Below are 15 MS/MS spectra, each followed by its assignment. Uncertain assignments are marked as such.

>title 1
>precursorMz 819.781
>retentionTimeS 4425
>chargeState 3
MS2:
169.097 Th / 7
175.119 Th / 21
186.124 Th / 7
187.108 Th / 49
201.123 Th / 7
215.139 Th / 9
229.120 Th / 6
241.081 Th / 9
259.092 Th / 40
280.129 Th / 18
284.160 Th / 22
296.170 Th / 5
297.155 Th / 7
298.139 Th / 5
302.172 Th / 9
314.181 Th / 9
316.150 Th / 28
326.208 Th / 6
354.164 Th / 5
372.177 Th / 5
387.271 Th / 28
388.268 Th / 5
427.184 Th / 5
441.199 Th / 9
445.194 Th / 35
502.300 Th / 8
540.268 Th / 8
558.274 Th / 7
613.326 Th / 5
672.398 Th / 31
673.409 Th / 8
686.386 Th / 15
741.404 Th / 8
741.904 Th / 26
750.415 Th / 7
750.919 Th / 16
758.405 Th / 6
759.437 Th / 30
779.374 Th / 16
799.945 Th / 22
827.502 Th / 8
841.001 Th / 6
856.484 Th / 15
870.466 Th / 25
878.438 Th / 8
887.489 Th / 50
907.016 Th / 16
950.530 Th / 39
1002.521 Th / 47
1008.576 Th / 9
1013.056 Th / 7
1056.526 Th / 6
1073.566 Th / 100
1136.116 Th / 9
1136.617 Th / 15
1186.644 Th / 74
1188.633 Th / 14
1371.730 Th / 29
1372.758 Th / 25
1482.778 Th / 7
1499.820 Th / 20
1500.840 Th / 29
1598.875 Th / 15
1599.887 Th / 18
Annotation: 175.119 (y1) | 387.271 (y3) | 502.300 (y4) | 672.398 (y6) | 759.437 (y7) | 887.489 (y8) | 1002.521 (y9) | 1073.566 (y10) | 1186.644 (y11) | 686.386 (y12 2+) | 1499.820 (y13) | 750.415 (y13 2+) | 1598.875 (y14) | 799.945 (y14 2+) | 856.484 (y15 2+) | 907.016 (y16 2+) | 950.530 (y17 2+) | 1136.116 (y20 2+) | 187.108 (b2) | 316.150 (b3) | 445.194 (b4) | 558.274 (b5) | 870.466 (y8-NH3) | 1056.526 (y10-NH3) | 1482.778 (y13-NH3) | 741.404 (y13-H2O 2+) | 741.904 (y13-NH3 2+) | 169.097 (b2-H2O) | 298.139 (b3-H2O) | 427.184 (b4-H2O) | 540.268 (b5-H2O) | 201.123 (int. IS) | 215.139 (int. TL) | 229.120 (int. VE) | 241.081 (int. EE-H2O) | 259.092 (int. EE) | 284.160 (int. IST-H2O) | 302.172 (int. IST) | 314.181 (int. QK(cam)) | 354.164 (int. EEI-H2O) | 372.177 (int. EEI) | 1136.617 (y20 2+ iso1) | 1599.887 (y14 iso1)
Peptide call: SVEEISTLVQK(cam)LADQSGLDVIR
Reliability: 90%
Chemical formula: C105H181N29O38
Matched intensity: 79%
Bond coverage: 18 of 21
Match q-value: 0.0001
From protein: Large ribosomal subunit protein mL43 (MRPL43, Q8N983)
Protein positions: 93-114

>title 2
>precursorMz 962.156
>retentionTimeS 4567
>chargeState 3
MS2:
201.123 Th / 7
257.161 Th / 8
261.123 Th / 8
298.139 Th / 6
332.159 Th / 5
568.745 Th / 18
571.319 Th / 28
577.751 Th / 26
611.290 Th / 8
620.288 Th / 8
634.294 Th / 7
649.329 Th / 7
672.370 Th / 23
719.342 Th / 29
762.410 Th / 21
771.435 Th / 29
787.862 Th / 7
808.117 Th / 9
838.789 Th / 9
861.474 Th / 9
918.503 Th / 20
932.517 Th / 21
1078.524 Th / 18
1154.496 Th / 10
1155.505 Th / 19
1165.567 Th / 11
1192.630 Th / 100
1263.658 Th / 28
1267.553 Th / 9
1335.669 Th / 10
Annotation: 649.329 (y6) | 762.410 (y7) | 861.474 (y8) | 932.517 (y9) | 1192.630 (y11) | 1263.658 (y12) | 1154.496 (b10) | 577.751 (b10 2+) | 1267.553 (b11) | 634.294 (b11 2+) | 719.342 (b13 2+) | 568.745 (b10-H2O 2+) | 257.161 (a2) | 201.123 (int. SI) | 261.123 (int. PY) | 332.159 (int. APY)
Peptide call: (cam)-NLNPHSTMDSILGALAPYAVLSSSNVR
Reliability: 25%
Lower-ranked matches: NLNPH(cam)STMDSILGALAPYAVLSSSNVR [10%]
The doubt is over which residue is modified.

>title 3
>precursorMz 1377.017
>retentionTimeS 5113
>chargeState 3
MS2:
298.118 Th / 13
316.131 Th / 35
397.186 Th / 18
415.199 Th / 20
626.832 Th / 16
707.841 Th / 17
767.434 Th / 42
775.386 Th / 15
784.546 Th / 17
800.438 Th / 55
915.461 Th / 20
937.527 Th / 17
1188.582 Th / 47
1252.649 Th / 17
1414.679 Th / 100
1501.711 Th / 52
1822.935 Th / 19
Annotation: 800.438 (y7) | 915.461 (y8) | 1188.582 (y10) | 1414.679 (y12) | 707.841 (y12 2+) | 1501.711 (y13) | 316.131 (b2) | 415.199 (b3) | 1252.649 (b11) | 626.832 (b11 2+) | 298.118 (b2-H2O) | 397.186 (b3-H2O) | 775.386 (b14-H2O 2+)
Peptide call: EWVAPEKADIIVSELLGSFADNELSPEC(cam)LDGAQHFLK with an M+1 precursor
Reliability: 55%

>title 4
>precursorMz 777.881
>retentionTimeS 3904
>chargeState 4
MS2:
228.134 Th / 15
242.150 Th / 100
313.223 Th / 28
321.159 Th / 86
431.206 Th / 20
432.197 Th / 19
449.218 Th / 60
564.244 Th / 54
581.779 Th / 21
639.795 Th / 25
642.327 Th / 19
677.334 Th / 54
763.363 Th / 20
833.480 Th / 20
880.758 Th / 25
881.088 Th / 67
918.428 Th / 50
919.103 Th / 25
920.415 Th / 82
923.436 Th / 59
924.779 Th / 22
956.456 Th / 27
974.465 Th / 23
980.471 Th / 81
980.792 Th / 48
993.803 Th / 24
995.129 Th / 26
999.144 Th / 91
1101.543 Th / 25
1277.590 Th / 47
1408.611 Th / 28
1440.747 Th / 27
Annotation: 321.159 (y2) | 449.218 (y3) | 564.244 (y4) | 677.334 (y5) | 920.415 (y7) | 581.779 (y9 2+) | 1277.590 (y10) | 1408.611 (y11) | 923.436 (y22 3+) | 956.456 (y23 3+) | 999.144 (y25 3+) | 242.150 (b3) | 431.206 (y3-H2O) | 228.134 (int. LN)
Peptide call: IGAVEEELNRVTELFMDNKNELDQC(pam)K
Reliability: 40%

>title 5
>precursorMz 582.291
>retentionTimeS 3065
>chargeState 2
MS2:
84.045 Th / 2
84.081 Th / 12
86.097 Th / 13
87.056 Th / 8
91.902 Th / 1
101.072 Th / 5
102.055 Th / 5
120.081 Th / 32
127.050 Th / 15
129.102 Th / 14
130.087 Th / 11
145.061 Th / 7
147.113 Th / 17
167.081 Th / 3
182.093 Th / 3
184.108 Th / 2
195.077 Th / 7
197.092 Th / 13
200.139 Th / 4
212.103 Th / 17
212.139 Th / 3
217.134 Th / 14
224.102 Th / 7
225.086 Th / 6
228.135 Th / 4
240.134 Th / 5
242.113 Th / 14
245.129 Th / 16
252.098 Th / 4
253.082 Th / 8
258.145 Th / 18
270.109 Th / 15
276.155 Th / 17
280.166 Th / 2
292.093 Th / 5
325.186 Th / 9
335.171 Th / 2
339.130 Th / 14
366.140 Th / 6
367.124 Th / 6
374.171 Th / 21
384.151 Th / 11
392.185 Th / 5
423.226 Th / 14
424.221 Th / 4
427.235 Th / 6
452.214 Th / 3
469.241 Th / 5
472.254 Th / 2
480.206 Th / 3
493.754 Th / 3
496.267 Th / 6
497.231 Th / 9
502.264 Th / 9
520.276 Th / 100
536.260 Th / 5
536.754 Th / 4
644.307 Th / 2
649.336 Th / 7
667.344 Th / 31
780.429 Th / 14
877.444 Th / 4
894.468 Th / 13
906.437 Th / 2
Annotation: 147.113 (y1) | 276.155 (y2) | 423.226 (y3) | 520.276 (y4) | 667.344 (y5) | 780.429 (y6) | 894.468 (y7) | 496.267 (y8 2+) | 270.109 (b2) | 384.151 (b3) | 497.231 (b4) | 644.307 (b5) | 129.102 (y1-H2O) | 130.087 (y1-NH3) | 258.145 (y2-H2O) | 502.264 (y4-H2O) | 649.336 (y5-H2O) | 877.444 (y7-NH3) | 252.098 (b2-H2O) | 366.140 (b3-H2O) | 367.124 (b3-NH3) | 480.206 (b4-NH3) | 145.061 (a1) | 242.113 (a2) | 469.241 (a4) | 184.108 (int. PN-CO) | 200.139 (int. NL-CO) | 212.103 (int. PN) | 217.134 (int. FP-CO) | 228.135 (int. NL) | 245.129 (int. FP) | 325.186 (int. PNL) | 374.171 (int. PFE) | 472.254 (int. PNLF) | 84.045 (immonium E-H2O) | 84.081 (immonium K-NH3) | 86.097 (immonium L/I) | 87.056 (immonium N) | 102.055 (immonium E) | 120.081 (immonium F)
Peptide call: D(cam)PNLFPFEK
Reliability: 70%
Lower-ranked matches: (cam)-DPNLFPFEK [20%]
The doubt is over which residue is modified.
From protein: Large ribosomal subunit protein mL40 (MRPL40, Q9NQ50)
Protein positions: 165-173

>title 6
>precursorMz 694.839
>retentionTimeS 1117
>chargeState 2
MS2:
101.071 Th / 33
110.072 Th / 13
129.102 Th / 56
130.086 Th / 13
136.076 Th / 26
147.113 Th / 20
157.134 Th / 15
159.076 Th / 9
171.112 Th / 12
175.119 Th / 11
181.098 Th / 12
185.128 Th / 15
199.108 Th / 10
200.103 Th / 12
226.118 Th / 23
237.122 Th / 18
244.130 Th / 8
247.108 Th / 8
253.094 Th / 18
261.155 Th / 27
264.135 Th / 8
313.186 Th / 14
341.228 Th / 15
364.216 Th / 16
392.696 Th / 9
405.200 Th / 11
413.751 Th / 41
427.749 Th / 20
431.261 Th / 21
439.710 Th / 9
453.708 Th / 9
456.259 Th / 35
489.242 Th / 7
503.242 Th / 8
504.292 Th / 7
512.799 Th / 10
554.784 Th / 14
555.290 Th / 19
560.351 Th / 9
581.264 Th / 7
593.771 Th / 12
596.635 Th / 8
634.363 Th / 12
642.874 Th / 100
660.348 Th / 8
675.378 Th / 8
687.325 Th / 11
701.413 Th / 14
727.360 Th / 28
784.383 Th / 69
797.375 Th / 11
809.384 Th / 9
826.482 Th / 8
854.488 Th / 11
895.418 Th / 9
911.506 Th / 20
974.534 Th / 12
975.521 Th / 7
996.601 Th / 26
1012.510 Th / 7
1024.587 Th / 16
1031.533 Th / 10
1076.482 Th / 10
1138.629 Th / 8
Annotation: 147.113 (y1) | 687.325 (y5) | 784.383 (y6) | 392.696 (y6 2+) | 1076.482 (y8) | 185.128 (b2) | 313.186 (b3) | 129.102 (y1-H2O) | 130.086 (y1-NH3) | 895.418 (y7-H2O) | 593.771 (y9-H2O 2+) | 157.134 (a2) | 101.071 (immonium Q) | 136.076 (immonium Y)
Peptide call: LAQYEPPQEE(cam)K
Reliability: 30%
Lower-ranked matches: LAQYEPPQE(cam)EK [30%]
The doubt is over which residue is modified.

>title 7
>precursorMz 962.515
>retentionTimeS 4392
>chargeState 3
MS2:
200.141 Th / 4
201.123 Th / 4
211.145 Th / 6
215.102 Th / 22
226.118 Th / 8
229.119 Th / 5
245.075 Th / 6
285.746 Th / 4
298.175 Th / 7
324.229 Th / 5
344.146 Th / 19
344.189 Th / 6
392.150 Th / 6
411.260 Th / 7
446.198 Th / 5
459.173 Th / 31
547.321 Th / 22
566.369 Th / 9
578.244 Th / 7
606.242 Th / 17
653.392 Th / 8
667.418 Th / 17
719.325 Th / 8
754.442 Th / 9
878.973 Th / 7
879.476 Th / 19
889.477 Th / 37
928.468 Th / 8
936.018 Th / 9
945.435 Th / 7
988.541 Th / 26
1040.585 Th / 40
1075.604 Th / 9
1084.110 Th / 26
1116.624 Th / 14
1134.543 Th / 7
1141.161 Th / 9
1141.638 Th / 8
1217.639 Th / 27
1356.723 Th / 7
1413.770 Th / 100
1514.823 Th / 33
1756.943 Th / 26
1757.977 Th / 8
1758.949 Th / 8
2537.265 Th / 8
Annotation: 547.321 (y5) | 889.477 (y8) | 988.541 (y9) | 1217.639 (y11) | 1413.770 (y13) | 1514.823 (y14) | 1756.943 (y16) | 878.973 (y16 2+) | 1040.585 (y19 2+) | 1084.110 (y20 2+) | 215.102 (b2) | 344.146 (b3) | 459.173 (b4) | 606.242 (b5) | 719.325 (b6) | 1075.604 (y20-NH3 2+) | 578.244 (a5) | 201.123 (int. LS) | 211.145 (int. PL) | 229.119 (int. VE) | 245.075 (int. ED) | 298.175 (int. LSP) | 324.229 (int. PLL) | 411.260 (int. LSPL) | 566.369 (int. PLLGK(cam)) | 667.418 (int. PLLGK(cam)T)
Peptide call: DVEDFLSPLLGK(cam)TPVTQVNEVTGTLR
Reliability: 75%

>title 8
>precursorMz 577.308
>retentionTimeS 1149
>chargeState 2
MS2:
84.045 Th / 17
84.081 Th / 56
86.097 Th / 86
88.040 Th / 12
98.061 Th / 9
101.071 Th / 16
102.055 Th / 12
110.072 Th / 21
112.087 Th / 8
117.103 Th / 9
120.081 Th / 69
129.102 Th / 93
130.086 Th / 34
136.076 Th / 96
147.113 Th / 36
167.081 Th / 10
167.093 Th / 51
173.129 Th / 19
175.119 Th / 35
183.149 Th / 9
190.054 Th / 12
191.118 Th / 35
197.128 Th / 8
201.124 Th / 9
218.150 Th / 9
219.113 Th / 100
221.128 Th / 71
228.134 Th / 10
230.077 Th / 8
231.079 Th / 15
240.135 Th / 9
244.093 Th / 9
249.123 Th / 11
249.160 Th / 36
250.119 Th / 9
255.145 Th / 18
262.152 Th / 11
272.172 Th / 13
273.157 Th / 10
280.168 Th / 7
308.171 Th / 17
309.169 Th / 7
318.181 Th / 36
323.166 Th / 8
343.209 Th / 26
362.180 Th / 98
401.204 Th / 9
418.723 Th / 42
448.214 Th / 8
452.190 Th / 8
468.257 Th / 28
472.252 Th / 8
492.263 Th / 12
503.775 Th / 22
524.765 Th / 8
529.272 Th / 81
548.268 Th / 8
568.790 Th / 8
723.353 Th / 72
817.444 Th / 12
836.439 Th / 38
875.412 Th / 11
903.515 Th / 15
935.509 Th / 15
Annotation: 175.119 (y1) | 272.172 (y2) | 343.209 (y3) | 472.252 (y4) | 529.272 (y5) | 723.353 (y6) | 362.180 (y6 2+) | 836.439 (y7) | 418.723 (y7 2+) | 935.509 (y8) | 468.257 (y8 2+) | 503.775 (y9 2+) | 219.113 (b2) | 318.181 (b3) | 255.145 (y2-NH3) | 191.118 (a2) | 308.171 (int. LH(cam)) | 452.190 (int. H(cam)GEA) | 84.045 (immonium E-H2O) | 86.097 (immonium L/I) | 102.055 (immonium E) | 110.072 (immonium H) | 112.087 (immonium R-NH3) | 120.081 (immonium F)
Peptide call: FAVLH(cam)GEAPR
Reliability: 90%
Chemical formula: C52H80N16O14
Matched intensity: 53%
Bond coverage: 9 of 9
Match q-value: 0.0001
From protein: Eukaryotic translation initiation factor 3 subunit B (EIF3B, P55884)
Protein positions: 577-586

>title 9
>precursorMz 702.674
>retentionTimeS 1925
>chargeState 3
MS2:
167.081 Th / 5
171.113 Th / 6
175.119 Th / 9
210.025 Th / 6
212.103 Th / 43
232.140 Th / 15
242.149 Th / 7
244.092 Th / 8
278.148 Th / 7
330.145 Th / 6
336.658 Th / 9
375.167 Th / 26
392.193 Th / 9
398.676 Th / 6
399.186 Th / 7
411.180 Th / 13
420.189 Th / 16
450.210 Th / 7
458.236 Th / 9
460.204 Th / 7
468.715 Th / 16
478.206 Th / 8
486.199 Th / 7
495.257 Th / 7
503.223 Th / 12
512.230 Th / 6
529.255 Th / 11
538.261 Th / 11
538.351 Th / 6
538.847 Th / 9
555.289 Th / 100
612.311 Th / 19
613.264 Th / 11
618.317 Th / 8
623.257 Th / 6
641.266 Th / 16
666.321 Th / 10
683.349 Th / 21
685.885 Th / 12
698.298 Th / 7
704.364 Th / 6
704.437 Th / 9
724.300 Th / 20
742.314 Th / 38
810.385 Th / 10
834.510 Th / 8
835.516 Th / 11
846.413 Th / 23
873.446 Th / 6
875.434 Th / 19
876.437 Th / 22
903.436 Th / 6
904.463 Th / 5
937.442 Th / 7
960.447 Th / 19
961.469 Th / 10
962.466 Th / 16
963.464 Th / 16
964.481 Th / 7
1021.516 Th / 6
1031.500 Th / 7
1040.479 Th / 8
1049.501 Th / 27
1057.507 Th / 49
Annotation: 175.119 (y1) | 232.140 (y2) | 458.236 (y4) | 555.289 (y5) | 278.148 (y5 2+) | 683.349 (y6) | 846.413 (y7) | 960.447 (y8) | 1057.507 (y9) | 529.255 (y9 2+) | 244.092 (b2) | 478.206 (b4) | 641.266 (b5) | 742.314 (b6) | 420.189 (b7 2+) | 468.715 (b8 2+) | 1049.501 (b9) | 538.261 (y5-NH3) | 666.321 (y6-NH3) | 1040.479 (y9-NH3) | 623.257 (b5-H2O) | 724.300 (b6-H2O) | 411.180 (b7-H2O 2+) | 1031.500 (b9-H2O) | 450.210 (a4) | 1021.516 (a9) | 212.103 (int. PN) | 375.167 (int. PNY) | 503.223 (int. PNYQ)
Peptide call: (cam)-EGPHYTPPIPNYQPPEGR
Reliability: 50%
Lower-ranked matches: E(cam)GPHYTPPIPNYQPPEGR [10%]; EGPH(cam)YTPPIPNYQPPEGR [10%]
The doubt is over which residue is modified.

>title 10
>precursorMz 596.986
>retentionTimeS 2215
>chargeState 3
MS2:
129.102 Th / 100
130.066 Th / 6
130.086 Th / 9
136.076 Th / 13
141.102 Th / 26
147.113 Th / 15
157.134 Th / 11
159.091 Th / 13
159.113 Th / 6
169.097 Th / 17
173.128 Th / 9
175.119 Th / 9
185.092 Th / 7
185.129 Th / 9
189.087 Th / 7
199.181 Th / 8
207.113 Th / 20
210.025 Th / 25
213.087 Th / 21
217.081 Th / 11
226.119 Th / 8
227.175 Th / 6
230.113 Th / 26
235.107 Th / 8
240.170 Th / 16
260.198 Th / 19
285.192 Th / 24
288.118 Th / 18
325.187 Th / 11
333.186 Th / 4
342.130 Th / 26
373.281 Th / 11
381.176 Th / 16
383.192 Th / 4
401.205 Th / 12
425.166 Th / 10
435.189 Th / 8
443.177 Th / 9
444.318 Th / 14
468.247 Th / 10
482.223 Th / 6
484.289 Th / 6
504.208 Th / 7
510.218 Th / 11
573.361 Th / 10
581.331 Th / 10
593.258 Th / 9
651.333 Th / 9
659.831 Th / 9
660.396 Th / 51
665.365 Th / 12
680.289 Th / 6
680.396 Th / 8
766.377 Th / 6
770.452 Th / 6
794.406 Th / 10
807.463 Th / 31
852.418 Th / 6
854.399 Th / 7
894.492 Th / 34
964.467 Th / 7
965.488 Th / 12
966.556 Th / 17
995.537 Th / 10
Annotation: 147.113 (y1) | 260.198 (y2) | 373.281 (y3) | 444.318 (y4) | 573.361 (y5) | 660.396 (y6) | 807.463 (y7) | 894.492 (y8) | 995.537 (y9) | 285.192 (b2) | 665.365 (b6) | 333.186 (b6 2+) | 794.406 (b7) | 130.086 (y1-NH3) | 659.831 (y12-H2O 2+) | 964.467 (b9-H2O) | 129.102 (a1) | 141.102 (int. PA-CO) | 157.134 (int. AL-CO) | 169.097 (int. PA) | 185.092 (int. PD-CO) | 185.129 (int. AL) | 189.087 (int. TS) | 199.181 (int. LL-CO) | 207.113 (int. SF-CO) | 213.087 (int. PD) | 217.081 (int. SE) | 227.175 (int. LL) | 235.107 (int. SF) | 288.118 (int. SEA) | 342.130 (int. PDE) | 381.176 (int. PAPD) | 401.205 (int. SEAL) | 435.189 (int. FSEA) | 443.177 (int. PDET) | 510.218 (int. PAPDE)
Peptide call: (cam)-VKPAPDETSFSEALLK
Reliability: 55%
Lower-ranked matches: VK(cam)PAPDETSFSEALLK [15%]
The doubt is over which residue is modified.

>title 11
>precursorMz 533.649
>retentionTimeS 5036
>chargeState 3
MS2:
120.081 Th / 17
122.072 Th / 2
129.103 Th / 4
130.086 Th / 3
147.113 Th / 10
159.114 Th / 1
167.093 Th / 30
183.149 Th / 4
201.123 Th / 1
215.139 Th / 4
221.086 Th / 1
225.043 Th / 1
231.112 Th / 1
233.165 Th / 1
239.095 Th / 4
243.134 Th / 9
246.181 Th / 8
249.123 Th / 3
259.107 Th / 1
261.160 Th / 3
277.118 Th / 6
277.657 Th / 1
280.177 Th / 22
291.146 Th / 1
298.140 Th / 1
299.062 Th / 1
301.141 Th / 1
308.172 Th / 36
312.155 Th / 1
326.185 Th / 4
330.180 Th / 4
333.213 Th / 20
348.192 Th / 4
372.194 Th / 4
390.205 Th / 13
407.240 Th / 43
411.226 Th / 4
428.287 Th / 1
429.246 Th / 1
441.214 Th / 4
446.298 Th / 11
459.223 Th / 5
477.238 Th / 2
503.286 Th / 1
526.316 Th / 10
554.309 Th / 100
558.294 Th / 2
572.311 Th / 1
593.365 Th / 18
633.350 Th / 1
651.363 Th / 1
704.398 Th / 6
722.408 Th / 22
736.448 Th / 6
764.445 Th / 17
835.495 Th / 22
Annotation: 147.113 (y1) | 246.181 (y2) | 333.213 (y3) | 446.298 (y4) | 593.365 (y5) | 722.408 (y6) | 835.495 (y7) | 308.172 (b2) | 407.240 (b3) | 554.309 (b4) | 277.657 (b4 2+) | 651.363 (b5) | 326.185 (b5 2+) | 764.445 (b6) | 129.103 (y1-H2O) | 130.086 (y1-NH3) | 428.287 (y4-H2O) | 215.139 (y4-NH3 2+) | 704.398 (y6-H2O) | 633.350 (b5-H2O) | 167.093 (a1) | 280.177 (a2) | 526.316 (a4) | 736.448 (a6) | 201.123 (int. LS) | 233.165 (int. FL-CO) | 243.134 (int. LE) | 249.123 (int. EF-CO) | 259.107 (int. EF-H2O) | 261.160 (int. FL) | 277.118 (int. EF) | 330.180 (int. FLS-H2O) | 348.192 (int. FLS) | 372.194 (int. LEF-H2O) | 390.205 (int. LEF) | 477.238 (int. EFLS) | 503.286 (int. LLEF) | 120.081 (immonium F)
Peptide call: (cam)-HLVFPLLEFLSVK
Reliability: 60%
Lower-ranked matches: H(cam)LVFPLLEFLSVK [15%]
The doubt is over which residue is modified.

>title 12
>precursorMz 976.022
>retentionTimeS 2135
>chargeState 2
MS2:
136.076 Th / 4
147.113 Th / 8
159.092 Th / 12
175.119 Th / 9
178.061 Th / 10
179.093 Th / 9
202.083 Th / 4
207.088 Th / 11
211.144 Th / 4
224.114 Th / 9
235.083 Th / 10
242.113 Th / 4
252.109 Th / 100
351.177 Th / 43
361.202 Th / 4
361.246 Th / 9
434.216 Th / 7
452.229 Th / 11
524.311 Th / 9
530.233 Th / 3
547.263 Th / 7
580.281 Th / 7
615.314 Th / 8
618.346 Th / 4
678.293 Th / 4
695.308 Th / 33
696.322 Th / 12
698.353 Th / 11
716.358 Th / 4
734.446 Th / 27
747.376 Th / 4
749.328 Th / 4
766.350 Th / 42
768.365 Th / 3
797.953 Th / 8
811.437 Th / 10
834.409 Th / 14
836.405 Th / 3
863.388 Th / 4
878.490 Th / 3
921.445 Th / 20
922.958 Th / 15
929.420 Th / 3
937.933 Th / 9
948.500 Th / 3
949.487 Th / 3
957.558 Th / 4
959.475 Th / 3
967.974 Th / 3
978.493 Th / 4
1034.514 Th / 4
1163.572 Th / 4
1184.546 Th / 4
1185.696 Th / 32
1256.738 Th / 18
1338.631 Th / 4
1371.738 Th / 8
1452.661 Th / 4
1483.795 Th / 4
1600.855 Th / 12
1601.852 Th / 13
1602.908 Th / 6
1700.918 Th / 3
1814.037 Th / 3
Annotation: 147.113 (y1) | 361.246 (y3) | 524.311 (y4) | 734.446 (y6) | 878.490 (y8) | 1185.696 (y11) | 1256.738 (y12) | 1371.738 (y13) | 1600.855 (y15) | 252.109 (b2) | 351.177 (b3) | 452.229 (b4) | 580.281 (b5) | 695.308 (b6) | 766.350 (b7) | 863.388 (b8) | 957.558 (y9-H2O) | 434.216 (b4-H2O) | 678.293 (b6-NH3) | 749.328 (b7-NH3) | 959.475 (b9-NH3) | 224.114 (a2) | 211.144 (int. PI) | 242.113 (int. PGS) | 615.314 (int. PGSPLY) | 136.076 (immonium Y) | 1601.852 (y15 iso1)
Peptide call: (cam)-GHVTQDAPIPGSPLYTIK
Reliability: 60%
Lower-ranked matches: GH(cam)VTQDAPIPGSPLYTIK [10%]
The doubt is over which residue is modified.

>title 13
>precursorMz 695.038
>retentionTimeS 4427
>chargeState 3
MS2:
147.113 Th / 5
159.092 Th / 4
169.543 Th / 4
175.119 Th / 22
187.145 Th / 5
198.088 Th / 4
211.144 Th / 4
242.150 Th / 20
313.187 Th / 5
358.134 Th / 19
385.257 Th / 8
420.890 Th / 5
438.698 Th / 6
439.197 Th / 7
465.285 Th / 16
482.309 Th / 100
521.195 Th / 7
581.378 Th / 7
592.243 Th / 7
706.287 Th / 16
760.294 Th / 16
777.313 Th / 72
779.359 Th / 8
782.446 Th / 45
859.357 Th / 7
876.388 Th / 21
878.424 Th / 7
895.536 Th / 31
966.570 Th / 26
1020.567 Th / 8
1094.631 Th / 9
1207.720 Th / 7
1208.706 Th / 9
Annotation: 175.119 (y1) | 385.257 (y3) | 482.309 (y4) | 581.378 (y5) | 782.446 (y7) | 895.536 (y8) | 966.570 (y9) | 1094.631 (y10) | 1207.720 (y11) | 358.134 (b3) | 521.195 (b4) | 592.243 (b5) | 706.287 (b6) | 777.313 (b7) | 876.388 (b8) | 465.285 (y4-NH3) | 760.294 (b7-NH3) | 859.357 (b8-NH3) | 211.144 (int. PL) | 242.150 (int. LQ) | 313.187 (int. LQA)
Peptide call: (cam)-ANDYANAVLQALSNVPPLR
Reliability: 60%
Lower-ranked matches: AND(cam)YANAVLQALSNVPPLR [10%]
The doubt is over which residue is modified.

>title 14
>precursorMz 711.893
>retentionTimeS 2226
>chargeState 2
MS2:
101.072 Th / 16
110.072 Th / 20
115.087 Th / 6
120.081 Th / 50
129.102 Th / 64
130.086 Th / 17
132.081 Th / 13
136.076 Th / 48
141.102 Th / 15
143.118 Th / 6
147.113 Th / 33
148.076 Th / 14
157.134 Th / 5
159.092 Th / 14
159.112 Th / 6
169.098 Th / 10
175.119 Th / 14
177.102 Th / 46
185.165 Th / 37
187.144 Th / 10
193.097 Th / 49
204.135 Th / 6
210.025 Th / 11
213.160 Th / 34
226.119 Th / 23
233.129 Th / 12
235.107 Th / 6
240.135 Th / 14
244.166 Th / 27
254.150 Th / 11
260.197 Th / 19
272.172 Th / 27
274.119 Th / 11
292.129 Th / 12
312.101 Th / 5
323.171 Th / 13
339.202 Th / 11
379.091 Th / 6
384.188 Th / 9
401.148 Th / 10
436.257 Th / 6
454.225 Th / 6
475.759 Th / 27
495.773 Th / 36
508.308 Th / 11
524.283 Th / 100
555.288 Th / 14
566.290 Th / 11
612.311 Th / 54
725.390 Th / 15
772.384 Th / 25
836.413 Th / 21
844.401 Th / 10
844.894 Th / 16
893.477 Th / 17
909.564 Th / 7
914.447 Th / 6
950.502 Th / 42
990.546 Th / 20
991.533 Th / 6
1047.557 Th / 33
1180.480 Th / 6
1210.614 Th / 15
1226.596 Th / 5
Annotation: 175.119 (y1) | 272.172 (y2) | 612.311 (y5) | 725.390 (y6) | 950.502 (y8) | 475.759 (y8 2+) | 1047.557 (y9) | 524.283 (y9 2+) | 1210.614 (y10) | 213.160 (b2) | 185.165 (a2) | 323.171 (int. PPQ) | 339.202 (int. PQL) | 436.257 (int. PPQL) | 101.072 (immonium Q) | 136.076 (immonium Y)
Peptide call: IVYPPQLPGE(cam)PR
Reliability: 70%

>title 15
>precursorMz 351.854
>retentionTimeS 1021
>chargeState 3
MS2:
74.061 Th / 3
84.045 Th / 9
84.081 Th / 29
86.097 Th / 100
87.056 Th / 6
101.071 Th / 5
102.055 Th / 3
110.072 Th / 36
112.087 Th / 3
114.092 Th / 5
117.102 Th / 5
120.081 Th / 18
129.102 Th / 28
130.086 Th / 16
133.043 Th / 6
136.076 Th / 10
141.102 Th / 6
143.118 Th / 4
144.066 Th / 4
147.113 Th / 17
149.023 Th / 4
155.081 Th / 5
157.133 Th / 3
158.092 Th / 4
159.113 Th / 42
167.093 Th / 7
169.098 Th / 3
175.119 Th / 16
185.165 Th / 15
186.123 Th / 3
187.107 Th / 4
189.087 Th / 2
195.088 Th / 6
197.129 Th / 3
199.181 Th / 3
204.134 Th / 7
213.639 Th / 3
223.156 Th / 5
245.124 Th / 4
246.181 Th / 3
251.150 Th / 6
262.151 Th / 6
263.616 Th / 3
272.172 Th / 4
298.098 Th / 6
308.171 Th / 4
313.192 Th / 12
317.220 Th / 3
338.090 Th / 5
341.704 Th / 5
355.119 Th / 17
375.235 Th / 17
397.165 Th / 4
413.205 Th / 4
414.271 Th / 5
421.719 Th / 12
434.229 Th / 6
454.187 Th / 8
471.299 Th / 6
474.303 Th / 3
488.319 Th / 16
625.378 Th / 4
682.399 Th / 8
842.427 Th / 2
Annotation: nothing assigned
Peptide call: none found

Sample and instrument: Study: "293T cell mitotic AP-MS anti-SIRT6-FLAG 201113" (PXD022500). Taxonomy: Homo sapiens. Digest: trypsin. The peptide ions were fragmented by HCD; the mass spectrometer was Q Exactive HF.